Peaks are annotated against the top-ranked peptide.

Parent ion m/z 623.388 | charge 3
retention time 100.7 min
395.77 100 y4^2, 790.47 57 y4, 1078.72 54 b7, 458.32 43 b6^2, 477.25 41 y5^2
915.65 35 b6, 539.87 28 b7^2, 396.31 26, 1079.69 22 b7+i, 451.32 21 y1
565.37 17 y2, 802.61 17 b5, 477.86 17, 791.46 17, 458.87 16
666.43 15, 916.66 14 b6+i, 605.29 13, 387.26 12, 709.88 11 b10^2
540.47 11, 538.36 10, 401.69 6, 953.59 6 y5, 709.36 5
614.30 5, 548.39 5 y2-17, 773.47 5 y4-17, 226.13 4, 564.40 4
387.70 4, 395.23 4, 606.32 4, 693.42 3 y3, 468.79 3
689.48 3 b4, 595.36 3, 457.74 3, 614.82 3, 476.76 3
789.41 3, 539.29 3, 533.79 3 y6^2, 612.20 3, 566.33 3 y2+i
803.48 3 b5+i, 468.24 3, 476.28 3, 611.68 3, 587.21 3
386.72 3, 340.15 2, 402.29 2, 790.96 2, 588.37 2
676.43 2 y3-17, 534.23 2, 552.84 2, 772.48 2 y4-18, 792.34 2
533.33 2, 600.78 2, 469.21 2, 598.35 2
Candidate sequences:
- [TMTpro]-LITGIIYPQNK[TMTpro] [almost certain, 99%]
Modified residues: a TMTpro tag on the N-terminus and a TMTpro tag on K11; Calculated monoisotopic mass: 1867.1428 Da; Explained intensity: 68%; Backbone bonds with an ion: 7 of 10; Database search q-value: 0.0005; Protein match: Calpain-7 (CAPN7, Q9Y6W3); Position in protein: 310-320; Measured neutral mass: 1867.142 Da

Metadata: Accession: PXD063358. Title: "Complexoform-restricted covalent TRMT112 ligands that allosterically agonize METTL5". This one is from Homo sapiens. Experimental condition: strain: Ramos; material: cells; extract: streptavidin enrichment of probe-labelled proteins (protein-directed ABPP); method: TMT multiplex, MS3, Orbitrap; multiplexed conditions: DMSO or competitors FWG-1A, FWG-1B, FWG-2A, FWG-2B (50 µM, 3 h) followed by alkyne probes FWG-3A, FWG-3B, FWG-4A, FWG-4B (10 µM, 1 h); fraction: 01. The proteins underwent trypsin digestion. Peptides were fragmented with CID. Fragment masses are of low resolution, good to about 0.5 m/z.